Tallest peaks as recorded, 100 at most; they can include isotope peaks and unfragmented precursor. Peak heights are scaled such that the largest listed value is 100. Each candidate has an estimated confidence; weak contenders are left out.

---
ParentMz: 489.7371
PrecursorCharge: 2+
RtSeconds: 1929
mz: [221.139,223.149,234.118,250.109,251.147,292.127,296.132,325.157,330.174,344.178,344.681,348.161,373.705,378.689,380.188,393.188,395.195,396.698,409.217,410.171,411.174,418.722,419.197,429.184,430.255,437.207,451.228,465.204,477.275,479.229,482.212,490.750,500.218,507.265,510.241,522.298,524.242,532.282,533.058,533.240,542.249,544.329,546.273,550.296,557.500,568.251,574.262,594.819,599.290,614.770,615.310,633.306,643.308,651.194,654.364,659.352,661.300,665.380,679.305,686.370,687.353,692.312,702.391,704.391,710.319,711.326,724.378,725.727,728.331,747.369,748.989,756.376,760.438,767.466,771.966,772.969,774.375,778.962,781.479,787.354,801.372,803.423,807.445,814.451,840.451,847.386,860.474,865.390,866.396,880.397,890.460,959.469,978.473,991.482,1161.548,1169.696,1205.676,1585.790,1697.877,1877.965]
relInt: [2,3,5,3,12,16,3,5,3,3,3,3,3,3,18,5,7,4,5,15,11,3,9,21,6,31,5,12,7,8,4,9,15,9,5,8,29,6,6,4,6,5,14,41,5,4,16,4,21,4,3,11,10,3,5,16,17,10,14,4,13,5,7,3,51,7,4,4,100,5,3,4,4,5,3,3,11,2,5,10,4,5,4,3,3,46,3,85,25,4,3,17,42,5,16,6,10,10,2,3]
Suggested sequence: IHEVAHSW
Estimated confidence: very high, 99%
Lower-ranked matches: n/a
Molecular formula: C45H63N13O12
Mass error: -12.5 ppm
Matched intensity: 57%
Backbone bonds with an ion: 7 of 7
Organism: Homo sapiens
Precursor neutral mass: 977.460 Da
Residues the ladder does not order: none
Marked peaks: y2 +SW 292.127, y3 +H 429.184, y4 +A 500.218, y5 +V 599.290, y6 +E 728.331, y7 +H 865.390, b2 +IH 251.147, b3 +E 380.188, b5 +VA 550.296, b6 +H 687.353, b6(2+) 344.178, b7 +S 774.375, y3-H2O 411.174, y4-H2O 482.212, y6-H2O 710.319, y7-H2O 847.386, b5-H2O 532.282, b7-H2O 756.376, b7-H2O(2+) 378.689, a2 223.149, a5 522.298, a6 659.352, precursor 978.473, AHS internal 296.132, VAHS internal 395.195, HEVA internal 437.207, y6-H2O iso1 711.326, y7 iso1 866.396

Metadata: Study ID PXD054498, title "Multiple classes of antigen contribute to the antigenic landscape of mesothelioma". Species sampled: Homo sapiens. Sample details: material: pleural effusion cells; clinical group: epithelioid malignant pleural mesothelioma; extract: HLA class I peptides (W6/32 immunoprecipitation). Enzyme: none (no digestion step). The data come from Bruker Daltonics timsTOF series.